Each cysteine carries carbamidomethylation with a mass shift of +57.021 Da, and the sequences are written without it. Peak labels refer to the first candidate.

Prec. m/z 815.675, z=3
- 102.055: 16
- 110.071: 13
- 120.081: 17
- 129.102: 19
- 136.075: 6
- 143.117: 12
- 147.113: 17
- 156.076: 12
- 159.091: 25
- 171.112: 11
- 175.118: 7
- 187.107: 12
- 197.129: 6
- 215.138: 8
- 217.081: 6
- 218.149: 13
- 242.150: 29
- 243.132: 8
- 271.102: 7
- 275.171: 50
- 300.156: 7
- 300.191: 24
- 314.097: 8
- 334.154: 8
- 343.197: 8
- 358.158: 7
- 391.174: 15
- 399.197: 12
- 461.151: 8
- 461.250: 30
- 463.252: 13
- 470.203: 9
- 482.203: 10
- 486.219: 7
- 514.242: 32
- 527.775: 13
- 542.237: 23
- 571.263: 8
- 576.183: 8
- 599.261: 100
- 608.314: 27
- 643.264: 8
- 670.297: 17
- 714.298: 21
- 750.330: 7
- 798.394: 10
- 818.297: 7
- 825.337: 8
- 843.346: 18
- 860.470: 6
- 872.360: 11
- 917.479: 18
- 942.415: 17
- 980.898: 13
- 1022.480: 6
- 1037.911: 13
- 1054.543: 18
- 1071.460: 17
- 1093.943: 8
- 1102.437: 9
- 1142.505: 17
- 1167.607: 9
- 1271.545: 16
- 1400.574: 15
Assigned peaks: 156.076 = y1 | 271.102 = y2 | 399.197 = y3 | 643.264 = y5 | 714.298 = y6 | 843.346 = y7 | 942.415 = y8 | 1071.460 = y9 | 1142.505 = y10 | 1271.545 = y11 | 1400.574 = y12 | 750.330 = y13(2+) | 872.360 = y15(2+) | 1037.911 = y18(2+) | 1102.437 = y19(2+) | 242.150 = b3 | 486.219 = b5 | 825.337 = y7-H2O | 300.156 = int GLE | 358.158 = int LED | 461.151 = int EDSE | 102.055 = imm(E) | 110.071 = imm(H)
Best match: AGLEDSEEDVEEAEVEAEDKDH
P(correct): 99%
Competing matches: none close
Matched intensity: 31%
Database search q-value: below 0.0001
From protein: Tubulin beta-1 chain (Tubb1, A2AQ07)
Protein's organism: Mus musculus
Measured neutral mass: 2444.003 Da
Residues whose order the peaks leave open: A1-L3, S6-E7, E8-D9, E18-D19

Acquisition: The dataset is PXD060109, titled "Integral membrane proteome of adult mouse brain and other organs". Species: Mus musculus. The sample: genotype: wild type; material: spleen; extract: integral membrane fraction (carbonate-extracted); time: adult. The enzyme used for digestion was trypsin.